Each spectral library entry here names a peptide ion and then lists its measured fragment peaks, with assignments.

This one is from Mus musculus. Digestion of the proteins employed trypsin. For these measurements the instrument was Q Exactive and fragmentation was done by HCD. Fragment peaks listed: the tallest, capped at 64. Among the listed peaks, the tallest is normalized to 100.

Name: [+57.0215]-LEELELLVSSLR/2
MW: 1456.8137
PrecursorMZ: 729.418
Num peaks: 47
130.09 5
136.08 7
139.80 4
143.12 100 a1+
146.29 4
155.97 5
158.99 4
159.09 4
170.84 4
173.13 4 internal SL-CO
175.12 7 y1+
177.78 4
201.12 10 internal SL
219.04 4
219.49 4
219.60 5
227.14 6
233.92 5
243.13 7 internal EL
255.13 9
272.16 47 a2+
276.71 4
277.98 5
300.16 29 b2+
302.86 5
375.24 10 y3+
384.18 6
429.20 34 b3+
453.54 5
462.27 27 y4+
492.50 6
494.10 7
494.42 7
542.28 13 b4+
561.33 25 y5+
632.31 5
671.33 19 b5+
674.42 24 y6+
712.21 5
787.51 31 y7+
916.55 33 y8+
1029.64 21 y9+
1158.67 48 y10+
1269.72 6 y11-H2O+
1287.72 15 y11+
1288.71 9
1374.16 5
How sure: 0.85

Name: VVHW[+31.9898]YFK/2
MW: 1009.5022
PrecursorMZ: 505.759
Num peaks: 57
130.09 26 y1-NH3+
136.08 28 immonium Y
147.11 32 y1+
155.09 8
171.08 6
171.14 6
171.15 67 a2+
171.47 6
175.12 8
198.09 20
199.14 8 b2+
216.10 16
237.14 9 internal VH
246.18 6
249.16 6
261.54 5
265.86 6
292.69 7
294.14 9
294.18 9 y2+
311.17 11
328.14 8 internal HW[+31.9898]-CO
336.20 13 b3+
339.20 6
341.22 32
345.18 7
356.14 37 internal HW[+31.9898]
361.67 9
382.14 6 internal W[+31.9898]Y
406.69 100 y5++
436.26 9
455.20 7 internal VHW[+31.9898]
456.22 31 y6++
457.24 11 y3+
496.30 16
501.19 16
519.19 28
519.31 8
535.32 9
554.27 9 b4+
584.38 30
619.84 17
620.74 7
638.27 11
655.38 8
658.29 25 y4-NH3+
666.27 17 internal HW[+31.9898]YF
675.31 29 y4+
681.43 97
684.28 7
689.34 7 a5+
717.34 11 b5+
746.41 7
794.36 17
795.38 7
812.38 89 y5+
911.44 20 y6+
How sure: 0.90

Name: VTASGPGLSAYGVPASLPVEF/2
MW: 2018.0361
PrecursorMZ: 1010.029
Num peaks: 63
141.10 4 internal PA-CO
144.27 4
152.41 3
166.09 8 y1+
169.10 9 internal PA
169.13 67 internal VP-CO
177.40 4
177.67 4
177.81 5
186.35 3
194.16 3
197.13 61 internal VP
201.12 7 b2+
229.12 11 internal VE
231.11 9
238.12 28 internal PAS-H2O
256.13 12 internal PAS
268.16 5 internal PGL
277.12 59 y2-H2O+
277.24 4
278.23 4
280.16 5
295.13 27 y2+
323.21 7
326.17 61 internal PVE
334.14 5
349.16 4
351.20 17
369.21 9 internal PASL
394.21 13
466.26 6 internal PASLP
473.24 5 y4-H2O+
478.23 6
491.25 100 y4+
492.37 5
493.99 6
552.28 5 b7-H2O+
565.34 5 internal PASLPV
566.29 4
570.29 4 b7+
584.31 6
604.33 10 y5+
665.36 7 b8-H2O+
676.37 4
683.37 11 b8+
694.38 6
745.38 5
784.40 5
802.42 5
836.22 4
841.45 5
859.45 25 y8+
861.44 5
889.45 6
986.49 4 b11-H2O+
1043.50 7
1061.53 13 b12+
1127.47 4
1142.58 20 b13-H2O+
1160.60 16 b13+
1257.62 5
1618.87 4
1973.31 5
How sure: 0.99

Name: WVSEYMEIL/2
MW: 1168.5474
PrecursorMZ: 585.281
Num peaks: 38
132.10 100 y1+
136.08 36 immonium Y
136.44 15
146.88 15
146.93 15
159.09 39 immonium W
160.04 87
177.73 20
177.81 20
199.18 16
215.14 20
217.08 17
218.97 21
227.17 21 y2-H2O+
245.19 35 y2+
258.16 31 a2+
261.09 25
269.13 16
277.09 15
277.90 15
286.15 16 b2+
328.56 13
333.40 15
363.05 15
368.41 16
380.14 33 internal SEY
492.04 16
493.67 16
502.23 20 b4+
556.09 14
592.10 17
618.95 16
665.29 16 b5+
925.39 16 b7+
1109.96 27
1112.25 19
1113.21 16
1160.98 18
How sure: 0.99

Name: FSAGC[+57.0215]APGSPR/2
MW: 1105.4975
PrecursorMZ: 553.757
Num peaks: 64
131.08 5 internal SA-CO
133.04 10 immonium C(cam)
143.12 3
146.09 3
155.08 2 internal PG
159.08 5 internal SA
159.09 2
162.09 13
171.11 2
175.12 6 y1+
177.10 6
189.10 3
198.09 10 internal SAG-H2O
204.08 4 internal C[+57.0215]A-CO
207.11 30 a2+
212.14 3
214.15 2
216.10 4 internal SAG
217.10 36 b2-H2O+
218.06 4 internal GC[+57.0215]
232.07 3 internal C[+57.0215]A
233.12 3
235.11 16 b2+
243.11 4
255.14 5 y2-NH3+
261.10 2
267.11 2
269.13 7
270.12 2
272.17 11 y2+
288.13 16 b3-H2O+
289.10 14 internal AGC[+57.0215]
321.12 3
338.14 3
348.13 2
356.15 2
359.21 3 y3+
360.13 2 internal AGC[+57.0215]A
369.20 2
380.19 3
412.13 2
416.22 5 y4+
429.15 2
447.16 3
453.24 2
495.27 2 y5-H2O+
496.25 6 y5-NH3+
513.28 100 y5+
539.29 3
584.31 42 y6+
596.31 7
631.32 2
695.38 5
744.34 22 y7+
759.38 3
766.42 2
801.22 2
801.37 49 y8+
823.44 2
872.40 43 y9+
937.48 2
941.43 2 y10-H2O+
959.44 19 y10+
969.42 3
How sure: 0.99